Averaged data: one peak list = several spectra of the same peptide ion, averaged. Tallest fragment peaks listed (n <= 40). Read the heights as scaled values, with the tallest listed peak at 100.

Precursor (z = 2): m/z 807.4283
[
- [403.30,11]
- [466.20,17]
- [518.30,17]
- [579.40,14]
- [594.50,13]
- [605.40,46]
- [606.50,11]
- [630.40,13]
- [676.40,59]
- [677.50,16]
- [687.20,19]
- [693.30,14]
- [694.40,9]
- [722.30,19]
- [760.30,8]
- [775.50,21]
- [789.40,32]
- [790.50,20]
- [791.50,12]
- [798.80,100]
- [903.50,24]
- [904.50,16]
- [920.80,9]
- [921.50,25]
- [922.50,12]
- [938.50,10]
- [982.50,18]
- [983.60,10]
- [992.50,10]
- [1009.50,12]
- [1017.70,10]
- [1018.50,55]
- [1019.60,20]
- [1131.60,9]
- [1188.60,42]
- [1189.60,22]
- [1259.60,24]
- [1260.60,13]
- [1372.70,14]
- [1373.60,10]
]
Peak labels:
m/z 403.30: y3 +LDR
m/z 518.30: y4 +D
m/z 605.40: y5 +S
m/z 676.40: y6 +A
m/z 775.50: y7 +V
m/z 903.50: y8 +Q
m/z 1018.50: y9 +D
m/z 1131.60: y10 +L
m/z 1188.60: y11 +G
m/z 1259.60: y12 +A
m/z 630.40: y12²⁺
m/z 1372.70: y13 +L
m/z 938.50: b9
m/z 1009.50: b10 +A
m/z 579.40: b6-NH3
m/z 921.50: b9-NH3
m/z 992.50: b10-NH3
m/z 798.80: p-H2O²⁺
m/z 606.50: y5+i
m/z 677.50: y6+i
m/z 904.50: y8+i
m/z 922.50: b9-NH3+i
m/z 1019.60: y9+i
m/z 1189.60: y11+i
m/z 1260.60: y12+i
m/z 1373.60: y13+i
Potential peptides:
1. QLLAGLDQVASDLDR 99%
Modifications: none
Molecular formula: C68H116N20O25
Backbone bonds with an ion: 11 of 14
Order not shown by the fragments: Q1-L2, L13-R15

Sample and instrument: Sample organism: Rattus norvegicus. Fragmentation method: CID. Fragment masses are of low resolution, good to about 0.5 m/z.